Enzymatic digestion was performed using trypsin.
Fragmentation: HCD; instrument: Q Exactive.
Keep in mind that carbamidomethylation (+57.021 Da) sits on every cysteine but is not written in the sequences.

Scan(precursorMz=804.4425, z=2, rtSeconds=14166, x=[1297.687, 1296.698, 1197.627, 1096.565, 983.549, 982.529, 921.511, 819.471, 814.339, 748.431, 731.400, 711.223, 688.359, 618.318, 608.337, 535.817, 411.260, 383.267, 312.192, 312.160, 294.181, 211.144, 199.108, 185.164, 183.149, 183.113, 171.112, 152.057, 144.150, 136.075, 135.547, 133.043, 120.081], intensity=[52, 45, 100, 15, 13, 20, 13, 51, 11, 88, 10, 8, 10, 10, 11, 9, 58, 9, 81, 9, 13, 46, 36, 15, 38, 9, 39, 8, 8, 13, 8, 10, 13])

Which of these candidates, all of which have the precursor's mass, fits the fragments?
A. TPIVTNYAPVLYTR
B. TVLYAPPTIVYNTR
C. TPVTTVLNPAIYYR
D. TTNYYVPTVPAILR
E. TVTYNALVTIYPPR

TPIVTNYAPVLYTR, labeled A. A count of matched b and y ions gives 8 for A, 0 for B, 1 for C, 0 for D and 0 for E.

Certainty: 99%
Fragment assignments:
m/z 136.075: immonium Y
m/z 171.112: a(2)
m/z 183.149: internal PI-CO
m/z 199.108: b(2)
m/z 211.144: internal PI
m/z 294.181: b(3)-H2O
m/z 312.192: b(3)
m/z 383.267: a(4)
m/z 411.260: b(4)
m/z 608.337: b(6)-H2O
m/z 731.400: y(6)-NH3
m/z 748.431: y(6)
m/z 819.471: y(7)
m/z 982.529: y(8)
m/z 1197.627: y(10)
m/z 1296.698: y(11)